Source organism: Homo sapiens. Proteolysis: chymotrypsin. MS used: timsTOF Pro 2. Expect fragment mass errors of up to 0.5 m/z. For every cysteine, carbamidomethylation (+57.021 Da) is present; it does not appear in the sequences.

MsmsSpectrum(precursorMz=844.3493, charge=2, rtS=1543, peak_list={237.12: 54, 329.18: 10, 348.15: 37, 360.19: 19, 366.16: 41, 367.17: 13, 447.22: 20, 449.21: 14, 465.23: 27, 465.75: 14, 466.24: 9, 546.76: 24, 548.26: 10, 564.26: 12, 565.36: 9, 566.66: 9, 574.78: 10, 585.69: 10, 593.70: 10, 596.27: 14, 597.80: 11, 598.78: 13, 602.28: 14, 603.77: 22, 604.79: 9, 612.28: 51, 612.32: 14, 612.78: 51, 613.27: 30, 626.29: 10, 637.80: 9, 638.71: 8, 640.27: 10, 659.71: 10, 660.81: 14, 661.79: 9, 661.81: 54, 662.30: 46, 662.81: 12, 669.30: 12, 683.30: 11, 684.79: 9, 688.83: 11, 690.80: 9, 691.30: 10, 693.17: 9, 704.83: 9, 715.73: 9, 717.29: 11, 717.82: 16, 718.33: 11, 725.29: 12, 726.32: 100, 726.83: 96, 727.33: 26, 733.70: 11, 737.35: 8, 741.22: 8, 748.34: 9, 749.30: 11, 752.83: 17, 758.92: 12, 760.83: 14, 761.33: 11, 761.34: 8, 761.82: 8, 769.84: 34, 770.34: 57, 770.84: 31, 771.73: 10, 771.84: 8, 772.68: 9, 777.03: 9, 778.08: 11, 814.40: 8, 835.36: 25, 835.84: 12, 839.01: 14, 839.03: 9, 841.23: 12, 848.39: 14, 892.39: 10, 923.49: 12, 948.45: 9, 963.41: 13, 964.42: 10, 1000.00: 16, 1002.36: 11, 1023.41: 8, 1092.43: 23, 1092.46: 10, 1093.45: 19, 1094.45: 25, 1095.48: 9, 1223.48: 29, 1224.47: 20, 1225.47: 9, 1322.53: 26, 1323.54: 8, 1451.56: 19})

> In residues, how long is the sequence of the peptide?
Residues: 14.

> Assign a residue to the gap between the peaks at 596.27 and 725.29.
Measured gap 129.02 versus residue mass 129.04: a match to glutamate (E).

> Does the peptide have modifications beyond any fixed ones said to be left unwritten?
None.

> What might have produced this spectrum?
1) AEQAERYDEMVESM [high, 99%]

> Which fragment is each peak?
237.12 is y2, 366.16 is y3, 465.23 is y4, 596.27 is y5, 725.29 is y6, 329.18 is b3, 848.39 is b7, 963.41 is b8, 1092.43 is b9, 1223.48 is b10, 612.28 is b10 2+, 1322.53 is b11, 661.81 is b11 2+, 1451.56 is b12, 726.32 is b12 2+, 769.84 is b13 2+, 348.15 is y3-H2O, 447.22 is y4-H2O, 835.36 is parent-H2O 2+, 367.17 is y3 M+1, 964.42 is b8 M+1, 1224.47 is b10 M+1, 1323.54 is b11 M+1

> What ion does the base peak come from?
At m/z 726.32: b12 2+, corresponding to the first 12 residues (AEQAERYDEMVE), charge 2+.

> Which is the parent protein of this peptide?
14-3-3 protein epsilon (YWHAE, P62258), residues 14 to 27.

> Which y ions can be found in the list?
y2, y3, y4, y5 and y6.

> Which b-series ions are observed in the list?
b3, b7, b8, b9, b10, b11, b12 and b13.